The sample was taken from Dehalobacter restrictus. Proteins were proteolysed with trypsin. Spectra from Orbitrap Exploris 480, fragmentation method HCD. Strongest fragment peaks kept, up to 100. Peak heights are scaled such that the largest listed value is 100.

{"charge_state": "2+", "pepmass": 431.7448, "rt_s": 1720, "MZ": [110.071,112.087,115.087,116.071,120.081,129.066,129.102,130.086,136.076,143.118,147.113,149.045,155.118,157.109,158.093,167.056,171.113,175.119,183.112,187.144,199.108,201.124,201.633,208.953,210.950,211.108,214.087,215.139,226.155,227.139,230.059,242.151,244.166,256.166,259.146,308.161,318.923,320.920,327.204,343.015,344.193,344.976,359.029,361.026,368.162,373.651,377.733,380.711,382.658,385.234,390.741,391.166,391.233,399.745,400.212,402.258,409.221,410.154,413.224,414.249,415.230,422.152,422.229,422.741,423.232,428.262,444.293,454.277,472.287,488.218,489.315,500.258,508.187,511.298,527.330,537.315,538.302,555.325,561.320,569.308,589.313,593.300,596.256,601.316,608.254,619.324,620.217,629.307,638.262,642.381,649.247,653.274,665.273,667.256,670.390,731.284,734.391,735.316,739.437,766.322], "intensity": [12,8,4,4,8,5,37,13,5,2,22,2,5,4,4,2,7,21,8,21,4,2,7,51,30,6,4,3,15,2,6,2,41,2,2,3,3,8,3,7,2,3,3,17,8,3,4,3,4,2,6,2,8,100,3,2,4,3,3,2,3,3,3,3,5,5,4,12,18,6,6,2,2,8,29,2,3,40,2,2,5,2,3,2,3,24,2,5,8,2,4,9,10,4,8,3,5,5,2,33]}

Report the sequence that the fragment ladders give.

Charge 2+ and m/z 431.7448 put the neutral mass of the precursor at 861.475 Da.

From a start of water plus a proton (19.018), the y ions read from the C-terminal end:
y1 147.113: +128.095 = K
y2 244.166: +97.053 = P
y(n) 593.300: +349.134 = maybe W + Y; order not shown
From the last y ion to the whole peptide (MH+): 269.18 = maybe L/I + R; order not shown

The b-ion series, read from the N-terminus, with a start of 1.007 (one proton):
b(n) 472.287: +471.280 = an unresolved gap
b(n) 619.324: +147.037 = M(+15.99)
How far from the last b ion to MH+ minus water? 225.15 = maybe K + P; order not shown

Between the cleavages of b 472.287 and y 593.300, by the precursor mass: 202.10 = maybe A + M, or T + T; order not shown

What the steps support is <gap 269.18><gap 202.10>M[+15.9949]PK; they leave the rest open.

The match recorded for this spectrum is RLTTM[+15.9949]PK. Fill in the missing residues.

The gap of 269.18 is RL, calculated 269.185.
The gap of 202.10 is TT, calculated 202.095.
Peptide mass: 861.474 Da (calculated).

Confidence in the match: very strong
What each peak is: imm. R-NH3 = 112.087; y1-H2O = 129.102; y1-NH3 = 130.086; y1 = 147.113; y2-H2O = 226.155; y2-NH3 = 227.139; y2 = 244.166; y3-CH4SO = 327.204; parent-CH4SO++ = 399.745; parent-H2O++ = 422.741; parent-NH3++ = 423.232; a4 = 444.293; b4-H2O = 454.277; b4 = 472.287; b5-CH4SO = 555.325; y5 = 593.300; b5-H2O = 601.316; b5 = 619.324; y6-CH4SO = 642.381